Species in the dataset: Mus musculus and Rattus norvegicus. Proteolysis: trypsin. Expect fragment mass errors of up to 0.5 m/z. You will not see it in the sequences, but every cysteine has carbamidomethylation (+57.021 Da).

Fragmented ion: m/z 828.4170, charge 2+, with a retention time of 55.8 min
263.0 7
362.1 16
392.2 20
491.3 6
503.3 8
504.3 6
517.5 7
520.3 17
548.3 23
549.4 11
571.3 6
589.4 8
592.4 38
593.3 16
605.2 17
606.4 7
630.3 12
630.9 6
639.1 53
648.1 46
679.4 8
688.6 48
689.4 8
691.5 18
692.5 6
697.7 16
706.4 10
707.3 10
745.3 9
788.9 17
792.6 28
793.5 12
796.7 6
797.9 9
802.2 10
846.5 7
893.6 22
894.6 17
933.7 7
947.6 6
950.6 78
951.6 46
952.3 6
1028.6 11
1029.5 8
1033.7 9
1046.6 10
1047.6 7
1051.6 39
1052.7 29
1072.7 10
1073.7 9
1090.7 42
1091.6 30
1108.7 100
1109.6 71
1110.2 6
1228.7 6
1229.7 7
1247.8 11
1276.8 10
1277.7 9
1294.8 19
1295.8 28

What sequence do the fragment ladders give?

Precursor neutral mass is 1654.819 Da (m/z 828.4170, charge state 2+).

Stepping through the y ions from the C-terminus, beginning from water plus a proton (19.018):
y(n) 392.2: +373.2 = a gap of unknown composition
y(n) 491.3: +99.1 = V
y(n) 592.4: +101.1 = T
y(n) 691.5: +99.1 = V
y(n) 792.6: +101.1 = T
y(n) 893.6: +101.0 = T
y(n) 950.6: +57.0 = G
y(n) 1051.6: +101.0 = T
y(n) 1108.7: +57.1 = G
y(n) 1294.8: +186.1 = W
Gap between the last y ion and the whole peptide (MH+): 361.0 = a gap of unknown composition

With a proton (1.007) as the starting point, the b ladder from the N-terminus reads:
b2 263.0: +262.0 = possibly D + F, or D + M(+15.99), or M + M, or V + Y
b3 362.1: +99.1 = V
b4 548.3: +186.2 = W
b5 605.2: +56.9 = G
b6 706.4: +101.2 = T

Combined: {262.0}VWGTGTTVTV{373.2}. These steps give only the mass of each gap.

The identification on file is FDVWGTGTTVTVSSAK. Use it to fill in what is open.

- FD: calculated 262.095, observed 262.0
- SSAK: calculated 373.196, observed 373.2
Calculated mass 1654.820 Da; observed 1654.819 Da.

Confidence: 0.99
Peaks accounted for:
y4	392.2
y5	491.3
y6	592.4
y7	691.5
y8	792.6
y9	893.6
y10	950.6
y11	1051.6
y12	1108.7
y13	1294.8
y13^2+	648.1
y14^2+	697.7
b2	263.0
b3	362.1
b4	548.3
b5	605.2
b6	706.4
y10-NH3	933.7
y11-H2O	1033.7
y11-H2O^2+	517.5
y13-H2O	1276.8
y14-H2O^2+	688.6
b7-H2O	745.3
b8-H2O	846.5
b9-H2O	947.6
b10-H2O	1046.6
a4	520.3
b4 M+1	549.4
y6 M+1	593.3
b5 M+1	606.4
y7 M+1	692.5
y8 M+1	793.5
y10 M+1	951.6
b10-H2O M+1	1047.6
y11 M+1	1052.7
y12 M+1	1109.6